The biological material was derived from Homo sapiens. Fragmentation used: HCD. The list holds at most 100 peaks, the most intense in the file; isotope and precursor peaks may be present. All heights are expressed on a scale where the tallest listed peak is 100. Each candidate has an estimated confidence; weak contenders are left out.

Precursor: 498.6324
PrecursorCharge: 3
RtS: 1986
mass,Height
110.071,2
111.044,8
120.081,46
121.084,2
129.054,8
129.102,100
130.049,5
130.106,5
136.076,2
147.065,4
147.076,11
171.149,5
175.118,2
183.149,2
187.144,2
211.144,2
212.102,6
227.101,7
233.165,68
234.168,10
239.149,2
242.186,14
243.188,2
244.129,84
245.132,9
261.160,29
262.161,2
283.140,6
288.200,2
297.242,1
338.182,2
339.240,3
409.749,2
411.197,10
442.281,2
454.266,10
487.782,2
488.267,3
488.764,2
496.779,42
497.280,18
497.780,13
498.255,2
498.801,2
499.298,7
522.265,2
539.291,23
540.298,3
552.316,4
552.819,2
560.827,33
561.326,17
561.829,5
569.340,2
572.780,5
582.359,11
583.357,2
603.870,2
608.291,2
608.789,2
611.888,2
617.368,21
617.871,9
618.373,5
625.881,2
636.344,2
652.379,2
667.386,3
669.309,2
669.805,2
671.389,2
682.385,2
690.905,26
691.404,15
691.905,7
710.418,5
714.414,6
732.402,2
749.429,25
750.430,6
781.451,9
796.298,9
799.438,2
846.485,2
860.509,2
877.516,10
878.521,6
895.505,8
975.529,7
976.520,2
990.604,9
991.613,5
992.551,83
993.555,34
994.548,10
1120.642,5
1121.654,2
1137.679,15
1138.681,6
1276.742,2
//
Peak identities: 120.081 [imm F] | 121.084 [imm F iso1] | 130.049 [y1-NH3] | 147.076 [y1] | 183.149 [int(PL-CO)] | 211.144 [int(PL)] | 212.102 [int(PN)] | 227.101 [y2-NH3] | 233.165 [a2] | 234.168 [a2 iso1] | 242.186 [int(IK)] | 243.188 [int(IK) iso1] | 244.129 [y2] | 245.132 [y2 iso1] | 261.160 [b2] | 262.161 [b2 iso1] | 283.140 [int(PNA)] | 339.240 [int(IKP)] | 411.197 [int(PNAQ)] | 454.266 [y4] | 488.267 [y9-NH3++] | 496.779 [y9++] | 497.280 [y9++ iso1] | 497.780 [y9++ iso2] | 539.291 [int(PNAQK)] | 540.298 [int(PNAQK) iso1] | 552.316 [y10-NH3++] | 552.819 [y10-NH3++ iso1] | 560.827 [y10++] | 561.326 [y10++ iso1] | 561.829 [y10++ iso2] | 569.340 [b10++] | 582.359 [y5] | 583.357 [y5 iso1] | 617.368 [y11++] | 617.871 [y11++ iso1] | 618.373 [y11++ iso2] | 625.881 [b11++] | 636.344 [int(PNAQKP)] | 682.385 [y12-NH3++] | 690.905 [y12++] | 691.404 [y12++ iso1] | 691.905 [y12++ iso2] | 710.418 [y6] | 781.451 [y7] | 895.505 [y8] | 975.529 [y9-NH3] | 992.551 [y9] | 993.555 [y9 iso1] | 1120.642 [y10] | 1121.654 [y10 iso1] | 1137.679 [b10] | 1138.681 [b10 iso1]
Ranked matches: {"IFIKPNAQKPLPQ": 0.99}
Modified residues: none
Chemical formula: C71H116N18O17
Monoisotopic mass: 1492.8766 Da
Mass error: -0.8 ppm
Intensity explained: 73%
Measured neutral mass: 1492.875 Da
Order taken from the database: none